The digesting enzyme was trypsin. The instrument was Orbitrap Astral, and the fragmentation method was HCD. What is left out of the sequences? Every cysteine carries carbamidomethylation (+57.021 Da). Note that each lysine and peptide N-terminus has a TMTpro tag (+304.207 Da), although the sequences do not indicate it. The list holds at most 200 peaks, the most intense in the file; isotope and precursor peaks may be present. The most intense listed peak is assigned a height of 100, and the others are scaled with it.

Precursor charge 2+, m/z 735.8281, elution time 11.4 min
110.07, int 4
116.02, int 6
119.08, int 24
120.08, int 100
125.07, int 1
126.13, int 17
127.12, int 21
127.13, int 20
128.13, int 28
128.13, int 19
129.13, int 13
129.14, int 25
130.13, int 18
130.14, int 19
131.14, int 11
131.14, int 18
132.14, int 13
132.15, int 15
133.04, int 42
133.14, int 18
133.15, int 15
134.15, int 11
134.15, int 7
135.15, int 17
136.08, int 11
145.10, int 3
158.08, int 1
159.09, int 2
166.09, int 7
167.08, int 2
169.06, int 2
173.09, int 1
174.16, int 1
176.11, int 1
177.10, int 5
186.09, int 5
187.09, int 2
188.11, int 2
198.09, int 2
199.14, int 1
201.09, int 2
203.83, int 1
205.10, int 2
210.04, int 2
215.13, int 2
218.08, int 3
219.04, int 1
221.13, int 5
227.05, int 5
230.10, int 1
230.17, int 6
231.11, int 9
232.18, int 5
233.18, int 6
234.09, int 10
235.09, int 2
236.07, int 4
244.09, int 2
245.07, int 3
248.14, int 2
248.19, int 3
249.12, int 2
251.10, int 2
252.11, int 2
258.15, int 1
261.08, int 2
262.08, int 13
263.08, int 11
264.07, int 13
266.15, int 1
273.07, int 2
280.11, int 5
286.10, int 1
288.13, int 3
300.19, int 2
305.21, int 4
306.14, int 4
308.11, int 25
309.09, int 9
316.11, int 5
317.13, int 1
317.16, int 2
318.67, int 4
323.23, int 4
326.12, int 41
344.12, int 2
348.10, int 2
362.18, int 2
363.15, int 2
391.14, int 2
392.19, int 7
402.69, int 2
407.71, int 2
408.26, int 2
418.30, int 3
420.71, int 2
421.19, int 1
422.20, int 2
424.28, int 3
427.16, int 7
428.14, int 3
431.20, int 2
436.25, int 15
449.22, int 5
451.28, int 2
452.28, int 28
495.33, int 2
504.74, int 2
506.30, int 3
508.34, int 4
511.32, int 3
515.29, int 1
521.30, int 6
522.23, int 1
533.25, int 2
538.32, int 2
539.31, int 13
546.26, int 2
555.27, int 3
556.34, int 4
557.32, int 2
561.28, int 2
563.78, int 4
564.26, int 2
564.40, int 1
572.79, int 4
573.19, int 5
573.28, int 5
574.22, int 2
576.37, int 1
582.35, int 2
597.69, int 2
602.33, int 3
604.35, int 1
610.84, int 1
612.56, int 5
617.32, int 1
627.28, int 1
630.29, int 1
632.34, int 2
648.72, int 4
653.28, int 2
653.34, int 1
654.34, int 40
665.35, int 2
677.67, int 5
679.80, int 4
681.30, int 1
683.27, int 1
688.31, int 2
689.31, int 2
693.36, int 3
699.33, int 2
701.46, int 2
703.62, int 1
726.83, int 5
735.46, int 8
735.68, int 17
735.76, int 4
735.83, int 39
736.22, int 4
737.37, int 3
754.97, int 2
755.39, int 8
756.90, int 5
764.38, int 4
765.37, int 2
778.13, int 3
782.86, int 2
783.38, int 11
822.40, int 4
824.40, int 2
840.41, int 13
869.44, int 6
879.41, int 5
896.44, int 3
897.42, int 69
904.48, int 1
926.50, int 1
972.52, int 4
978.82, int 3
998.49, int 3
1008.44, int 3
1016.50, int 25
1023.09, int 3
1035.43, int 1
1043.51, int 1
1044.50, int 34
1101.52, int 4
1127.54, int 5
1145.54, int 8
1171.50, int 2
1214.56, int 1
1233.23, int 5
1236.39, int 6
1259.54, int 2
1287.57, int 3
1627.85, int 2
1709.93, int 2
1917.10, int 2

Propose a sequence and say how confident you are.
  FSDEGGFTCF, 99%

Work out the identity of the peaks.
imm F 120.08
tag reporter 126.13
tag reporter 127.12
tag reporter 127.13
tag reporter 128.13
tag reporter 128.13
tag reporter 129.13
tag reporter 129.14
tag reporter 130.13
tag reporter 130.14
tag reporter 131.14
tag reporter 131.14
tag reporter 132.14
tag reporter 132.15
imm C(cam) 133.04
tag reporter 133.14
tag reporter 133.15
tag reporter 134.15
tag reporter 134.15
tag reporter 135.15
y1 166.09
int. GF-CO 177.10
int. GF 205.10
int. FT-CO 221.13
int. FT-H2O 231.11
int. TC-CO 234.09
int. EGG 244.09
int. DE 245.07
int. FT 249.12
int. TC 262.08
int. GFT-H2O 288.13
intact tag 305.21
int. GFT 306.14
y2-H2O 308.11
y2 326.12
a1 424.28
y3 427.16
b1 452.28
a2 511.32
b2-H2O 521.30
b2 539.31
y4 574.22
b3 654.34
prec-H2O 2+ 726.83
prec 2+ 735.83
a4 755.39
b4 783.38
b5-H2O 822.40
b5 840.41
b6-H2O 879.41
b6 897.42
a7 1016.50
b7 1044.50
b8-H2O 1127.54
b8 1145.54
b9-H2O 1287.57